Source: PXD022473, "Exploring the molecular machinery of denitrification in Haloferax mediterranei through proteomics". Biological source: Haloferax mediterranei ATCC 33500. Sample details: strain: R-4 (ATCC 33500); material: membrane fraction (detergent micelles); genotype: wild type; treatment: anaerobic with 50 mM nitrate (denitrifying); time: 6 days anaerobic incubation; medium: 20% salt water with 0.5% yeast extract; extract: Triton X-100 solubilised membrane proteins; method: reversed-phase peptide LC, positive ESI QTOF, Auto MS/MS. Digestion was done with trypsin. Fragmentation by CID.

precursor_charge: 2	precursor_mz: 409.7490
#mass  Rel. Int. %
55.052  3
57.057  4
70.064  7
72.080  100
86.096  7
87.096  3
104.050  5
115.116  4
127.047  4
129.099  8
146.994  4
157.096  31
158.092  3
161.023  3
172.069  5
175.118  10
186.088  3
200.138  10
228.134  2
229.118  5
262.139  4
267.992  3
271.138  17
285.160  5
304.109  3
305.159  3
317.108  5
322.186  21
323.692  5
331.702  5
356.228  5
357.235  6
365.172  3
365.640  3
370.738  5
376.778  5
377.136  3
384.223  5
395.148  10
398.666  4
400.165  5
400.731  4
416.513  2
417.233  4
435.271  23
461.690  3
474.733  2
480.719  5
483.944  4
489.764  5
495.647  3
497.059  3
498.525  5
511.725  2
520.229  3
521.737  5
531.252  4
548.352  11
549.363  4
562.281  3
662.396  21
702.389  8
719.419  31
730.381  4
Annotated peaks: 175.118 y1, 322.186 y2, 435.271 y3, 548.352 y4, 662.396 y5, 331.702 y5^2, 719.419 y6, 157.096 b2, 271.138 b3, 384.223 b4, 158.092 y1-17, 305.159 y2-17, 702.389 y6-17, 356.228 a4, 200.138 NL-28 internal, 228.134 NL internal, 72.080 V immonium, 86.096 L/I immonium
Likeliest peptide: VGNLIFR (99%)
Calculated mass: 817.4810 Da | Error: +3.0 ppm | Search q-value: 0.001 | Precursor neutral mass: 817.483 Da | Cleavage: one end was not made by the enzyme | Residues the ladder does not order: none